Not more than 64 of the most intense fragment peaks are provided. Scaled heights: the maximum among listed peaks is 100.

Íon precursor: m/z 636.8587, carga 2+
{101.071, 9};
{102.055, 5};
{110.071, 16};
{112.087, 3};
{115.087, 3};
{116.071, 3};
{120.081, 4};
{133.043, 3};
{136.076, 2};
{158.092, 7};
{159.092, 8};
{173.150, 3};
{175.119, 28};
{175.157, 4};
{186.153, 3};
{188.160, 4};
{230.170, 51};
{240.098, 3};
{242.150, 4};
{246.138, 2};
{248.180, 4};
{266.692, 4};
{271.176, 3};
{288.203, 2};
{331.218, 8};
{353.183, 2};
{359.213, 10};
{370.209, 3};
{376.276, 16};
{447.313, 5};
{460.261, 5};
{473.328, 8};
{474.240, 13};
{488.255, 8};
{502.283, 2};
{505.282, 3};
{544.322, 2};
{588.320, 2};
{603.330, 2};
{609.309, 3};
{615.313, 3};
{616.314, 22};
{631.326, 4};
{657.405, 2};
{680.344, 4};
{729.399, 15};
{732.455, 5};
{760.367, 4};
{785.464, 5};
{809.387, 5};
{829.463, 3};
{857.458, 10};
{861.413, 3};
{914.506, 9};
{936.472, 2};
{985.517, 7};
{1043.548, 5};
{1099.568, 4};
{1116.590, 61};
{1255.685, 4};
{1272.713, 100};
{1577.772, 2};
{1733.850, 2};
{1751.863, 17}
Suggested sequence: [+229.1629]-EEQLQQIR
Confidence in the match: confident, 99%
Mods: a TMT 6/10/11-plex tag on the N-terminus; Elemental formula: C51[13C]4H94N15[15N]O18; Calculated mass: 1271.7037 Da; Error: -0.6 ppm; Matched intensity: 56%; Backbone bonds with an ion: 7 of 7; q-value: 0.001; Observed mass: 1271.703 Da; Residues whose order the peaks leave open: none
Peak identities:
* 1272.713 = precursor
* 230.170 = whole tag
* 175.119 = y1
* 616.314 = b3
* 729.399 = b4
* 359.213 = b1
* 857.458 = b5
* 914.506 = y7
* 101.071 = immonium Q
* 331.218 = a1
* 488.255 = b2
* 158.092 = y1-NH3
* 985.517 = b6
* 785.464 = y6
* 102.055 = immonium E
* 460.261 = a2
* 271.176 = y2-NH3
* 112.087 = immonium R-NH3
* 370.209 = internal QLQ
* 829.463 = a5
* 288.203 = y2
* 544.322 = y4
* 657.405 = y5
* 588.320 = a3

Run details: The sample was sourced from Homo sapiens. Experimental condition: material: esophageal biopsy; multiplexed: Barrett's esophagus, paired adjacent normal and non-Barrett's control biopsies. Digestion protease: trypsin. The instrument used was Q Exactive HF-X. Multiply charged fragments may be listed at their singly charged m/z, since the data were charge-deconvoluted.